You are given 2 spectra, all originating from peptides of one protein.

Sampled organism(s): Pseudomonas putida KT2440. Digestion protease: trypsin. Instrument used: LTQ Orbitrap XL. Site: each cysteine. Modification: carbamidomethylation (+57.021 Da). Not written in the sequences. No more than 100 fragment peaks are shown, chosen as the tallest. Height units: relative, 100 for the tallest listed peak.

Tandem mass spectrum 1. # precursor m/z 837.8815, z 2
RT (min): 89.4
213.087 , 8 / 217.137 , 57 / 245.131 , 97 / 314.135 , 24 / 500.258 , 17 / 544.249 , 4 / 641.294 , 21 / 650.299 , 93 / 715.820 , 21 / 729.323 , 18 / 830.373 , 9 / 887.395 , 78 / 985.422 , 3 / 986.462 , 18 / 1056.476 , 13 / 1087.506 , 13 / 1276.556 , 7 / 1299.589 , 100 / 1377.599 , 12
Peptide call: MLMPDTVGTGGDSHTR (prob. 99%)
Interpreted peaks:
  500.258 y4
  729.323 y7
  830.373 y8
  887.395 y9
  986.462 y10
  1087.506 y11
  1299.589 y13
  650.299 y13^2
  715.820 y14^2
  245.131 b2
  641.294 y13-H2O^2
  217.137 a2
  213.087 int. PD
  314.135 int. PDT

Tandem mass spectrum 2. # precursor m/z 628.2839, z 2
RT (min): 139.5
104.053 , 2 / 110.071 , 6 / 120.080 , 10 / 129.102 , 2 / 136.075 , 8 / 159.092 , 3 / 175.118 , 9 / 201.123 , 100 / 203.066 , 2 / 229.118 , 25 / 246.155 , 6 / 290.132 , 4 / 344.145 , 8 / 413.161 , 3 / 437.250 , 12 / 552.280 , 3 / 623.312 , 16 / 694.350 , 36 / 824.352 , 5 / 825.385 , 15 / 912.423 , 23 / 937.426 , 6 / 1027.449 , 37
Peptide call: DIDSMAADVYR (prob. 99%)
Interpreted peaks:
  175.118 y1
  437.250 y3
  552.280 y4
  623.312 y5
  694.350 y6
  825.385 y7
  912.423 y8
  1027.449 y9
  229.118 b2
  344.145 b3
  413.161 b4-H2O
  201.123 a2
  203.066 int. DS
  104.053 imm. M
  136.075 imm. Y

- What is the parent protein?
  Aconitate hydratase B (acnB, Q88KF1).

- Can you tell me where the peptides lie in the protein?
  MLMPDTVGTGGDSHTR (489-504), DIDSMAADVYR (835-845).

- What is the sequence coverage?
  The peptides include 27 of the 869 residues of the protein (3%).